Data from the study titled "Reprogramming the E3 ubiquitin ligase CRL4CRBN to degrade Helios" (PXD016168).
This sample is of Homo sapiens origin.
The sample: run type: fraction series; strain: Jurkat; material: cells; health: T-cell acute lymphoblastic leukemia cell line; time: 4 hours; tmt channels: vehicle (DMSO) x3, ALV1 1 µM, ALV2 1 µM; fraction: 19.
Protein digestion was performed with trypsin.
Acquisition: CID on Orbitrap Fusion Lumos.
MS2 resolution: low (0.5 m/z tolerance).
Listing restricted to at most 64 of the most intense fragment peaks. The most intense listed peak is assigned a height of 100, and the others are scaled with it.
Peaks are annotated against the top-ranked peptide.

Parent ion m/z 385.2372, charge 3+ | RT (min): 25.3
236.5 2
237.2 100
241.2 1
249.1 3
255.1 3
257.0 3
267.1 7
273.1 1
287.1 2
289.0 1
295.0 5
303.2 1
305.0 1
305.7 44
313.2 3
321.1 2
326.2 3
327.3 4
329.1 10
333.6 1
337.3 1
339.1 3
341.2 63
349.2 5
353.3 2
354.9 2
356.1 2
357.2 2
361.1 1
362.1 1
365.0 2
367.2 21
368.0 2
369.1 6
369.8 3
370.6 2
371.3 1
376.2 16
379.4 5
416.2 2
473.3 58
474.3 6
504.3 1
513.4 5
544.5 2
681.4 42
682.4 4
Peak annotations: 237.2 y(2)^2 | 341.2 b(5)^2 | 473.3 y(2) | 305.7 b(4)^2 | 681.4 b(5) | 376.2 y(1) | 474.3 y(2) 13C | 513.4 b(3) | 682.4 b(5) 13C | 369.8 y(5)^2
Leading candidate: (tmt)-GEPPAPK(tmt)
How sure: 0.99
Not ruled out: n/a
Modifications: a TMT 6/10/11-plex tag on the N-terminus and a TMT 6/10/11-plex tag on K7
Mass error: -0.9 ppm
Matched intensity: 75%
Backbone bonds with an ion: 5 of 6
From protein: Formin-like protein 1 (FMNL1, O95466)
Residues: 1024-1030
Observed mass: 1152.690 Da
Order not shown by the fragments: G1-E2